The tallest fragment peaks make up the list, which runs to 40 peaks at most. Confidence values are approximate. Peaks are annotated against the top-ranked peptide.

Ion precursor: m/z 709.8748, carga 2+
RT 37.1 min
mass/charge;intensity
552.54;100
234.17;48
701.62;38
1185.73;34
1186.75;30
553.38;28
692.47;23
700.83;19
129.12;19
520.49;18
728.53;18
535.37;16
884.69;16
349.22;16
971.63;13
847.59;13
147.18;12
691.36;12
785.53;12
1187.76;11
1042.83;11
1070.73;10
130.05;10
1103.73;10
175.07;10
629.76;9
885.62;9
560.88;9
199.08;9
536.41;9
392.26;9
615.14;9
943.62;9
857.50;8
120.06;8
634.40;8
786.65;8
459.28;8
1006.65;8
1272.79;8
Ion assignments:
mz,ion
129.12,y1-H2O or a1
147.18,y1
234.17,y2
349.22,y3
535.37,y5
634.40,y6
691.36,y7
700.83,precursor-H2O(2+)
728.53,b6
785.53,b7
884.69,b8
885.62,b8+i
943.62,a9
971.63,b9
1070.73,b10
1185.73,b11
1186.75,b11+i
1272.79,b12
Suggested sequence: RGC[Carbamidomethyl]QLLGVSVDSK, probability 99%
Mass error: +0.2 ppm
Protein match: Alkyl hydroperoxide reductase/ Thiol specific antioxidant/ Mal allergen, putative (TGME49_217890, A0A125YNG8)

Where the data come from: Taxonomy: Toxoplasma gondii. Proteins were digested with trypsin. Recorded on Orbitrap Eclipse. The fragment scans are low resolution (about ±0.5 m/z).